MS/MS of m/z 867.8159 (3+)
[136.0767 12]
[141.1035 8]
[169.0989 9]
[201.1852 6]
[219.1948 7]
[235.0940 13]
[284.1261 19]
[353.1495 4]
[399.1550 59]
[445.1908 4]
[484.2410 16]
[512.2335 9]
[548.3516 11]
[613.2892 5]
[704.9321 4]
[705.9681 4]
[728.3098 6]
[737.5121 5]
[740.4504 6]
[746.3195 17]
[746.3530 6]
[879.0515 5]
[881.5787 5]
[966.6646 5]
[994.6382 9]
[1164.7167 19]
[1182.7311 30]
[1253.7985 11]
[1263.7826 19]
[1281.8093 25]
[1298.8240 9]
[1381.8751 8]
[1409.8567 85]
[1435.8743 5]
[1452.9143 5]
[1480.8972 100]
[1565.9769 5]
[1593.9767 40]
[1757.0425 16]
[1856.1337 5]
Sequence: [iTRAQ8plex]-K[iTRAQ8plex]GSITSVQAIYVPADDLTD (99%)
Formula: C101[13C]14H189N27[15N]2O38; Theoretical neutral mass: 2600.4159 Da; Order not shown by the fragments: G2-T5, P13-L17, T18-D19
Fragment matches:
[136.0767 12] "imm Y"
[141.1035 8] "internal PA-28"
[169.0989 9] "internal PA"
[201.1852 6] "?"
[219.1948 7] "?"
[235.0940 13] "y(2)"
[284.1261 19] "internal PAD"
[353.1495 4] "?"
[399.1550 59] "?"
[445.1908 4] "y(4)-18"
[484.2410 16] "?"
[512.2335 9] "internal PADDL"
[548.3516 11] "b(5)^2"
[613.2892 5] "?"
[704.9321 4] "?"
[705.9681 4] "?"
[728.3098 6] "y(7)-18"
[737.5121 5] "b(1)"
[740.4504 6] "?"
[746.3195 17] "y(7)"
[746.3530 6] "?"
[879.0515 5] "?"
[881.5787 5] "?"
[966.6646 5] "?"
[994.6382 9] "?"
[1164.7167 19] "b(6)-18"
[1182.7311 30] "b(6)"
[1253.7985 11] "a(7)"
[1263.7826 19] "b(7)-18"
[1281.8093 25] "b(7)"
[1298.8240 9] "?"
[1381.8751 8] "?"
[1409.8567 85] "b(8)"
[1435.8743 5] "?"
[1452.9143 5] "?"
[1480.8972 100] "b(9)"
[1565.9769 5] "a(10)"
[1593.9767 40] "b(10)"
[1757.0425 16] "b(11)"
[1856.1337 5] "?"

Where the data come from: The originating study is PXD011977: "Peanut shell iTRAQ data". Species of origin: Arachis hypogaea. Protein cleavage by trypsin. Spectra were acquired on TripleTOF 5600.